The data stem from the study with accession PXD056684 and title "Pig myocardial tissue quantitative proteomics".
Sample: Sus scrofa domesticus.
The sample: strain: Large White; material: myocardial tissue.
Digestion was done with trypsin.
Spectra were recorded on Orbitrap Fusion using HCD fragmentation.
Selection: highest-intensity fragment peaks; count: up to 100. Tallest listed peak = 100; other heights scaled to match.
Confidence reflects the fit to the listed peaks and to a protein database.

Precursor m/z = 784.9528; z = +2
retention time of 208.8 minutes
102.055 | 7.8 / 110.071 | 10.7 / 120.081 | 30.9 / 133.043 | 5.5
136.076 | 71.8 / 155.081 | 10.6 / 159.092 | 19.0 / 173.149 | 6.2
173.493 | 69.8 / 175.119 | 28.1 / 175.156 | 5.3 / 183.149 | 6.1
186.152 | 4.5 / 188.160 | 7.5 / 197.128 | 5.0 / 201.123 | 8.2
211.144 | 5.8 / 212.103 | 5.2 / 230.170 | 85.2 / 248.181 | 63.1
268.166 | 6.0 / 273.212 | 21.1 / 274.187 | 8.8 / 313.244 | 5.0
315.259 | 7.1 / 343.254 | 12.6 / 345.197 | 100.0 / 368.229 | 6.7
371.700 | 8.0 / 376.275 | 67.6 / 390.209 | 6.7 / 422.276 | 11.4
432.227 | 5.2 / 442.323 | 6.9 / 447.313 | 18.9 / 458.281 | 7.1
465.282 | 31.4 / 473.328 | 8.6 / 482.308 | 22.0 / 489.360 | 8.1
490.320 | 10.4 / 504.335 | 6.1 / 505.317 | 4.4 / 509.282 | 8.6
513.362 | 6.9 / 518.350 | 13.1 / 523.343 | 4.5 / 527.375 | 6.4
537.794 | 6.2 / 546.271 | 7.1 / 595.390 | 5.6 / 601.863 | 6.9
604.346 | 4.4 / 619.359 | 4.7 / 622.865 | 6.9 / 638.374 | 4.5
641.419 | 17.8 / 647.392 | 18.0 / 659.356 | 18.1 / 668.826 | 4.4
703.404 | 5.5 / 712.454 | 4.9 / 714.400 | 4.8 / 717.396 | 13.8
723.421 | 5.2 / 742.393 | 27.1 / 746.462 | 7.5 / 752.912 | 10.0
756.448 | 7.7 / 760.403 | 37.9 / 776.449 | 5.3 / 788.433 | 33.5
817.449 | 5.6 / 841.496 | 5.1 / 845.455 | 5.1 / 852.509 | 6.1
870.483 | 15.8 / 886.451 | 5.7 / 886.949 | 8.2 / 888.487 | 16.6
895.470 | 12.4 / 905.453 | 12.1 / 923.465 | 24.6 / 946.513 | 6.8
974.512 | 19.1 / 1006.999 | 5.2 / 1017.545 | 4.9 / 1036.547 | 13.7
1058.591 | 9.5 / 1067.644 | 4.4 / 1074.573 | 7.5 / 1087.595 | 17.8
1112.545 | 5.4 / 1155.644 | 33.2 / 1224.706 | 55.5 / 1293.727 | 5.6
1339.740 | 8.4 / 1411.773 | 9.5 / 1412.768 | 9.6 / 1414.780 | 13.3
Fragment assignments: [(159.092, "W immonium"), (175.119, "y_1"), (230.170, "cleaved tag"), (345.197, "b_1"), (368.229, "y_3-NH3"), (432.227, "b_2"), (465.282, "y_4-NH3"), (482.308, "y_4"), (595.390, "y_5"), (604.346, "y_11-NH3^2"), (717.396, "b_5"), (788.433, "b_6"), (852.509, "y_7"), (946.513, "a_7"), (974.512, "b_7"), (1087.595, "b_8"), (1224.706, "y_11")]
Potential peptides: {"[TMT6plex]-N[Deamidated]SATLAWLPPLR": 0.99}
Mods: a TMT 6/10/11-plex tag on the N-terminus and deamidation on N1 | Molecular formula: C70[13C]4H118N17[15N]O19 | Monoisotopic mass: 1567.8925 Da | Share of listed intensity explained: 31% | Bond coverage: 7 of 11 | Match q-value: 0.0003 | Order not shown by the fragments: A3-L5, P9-L11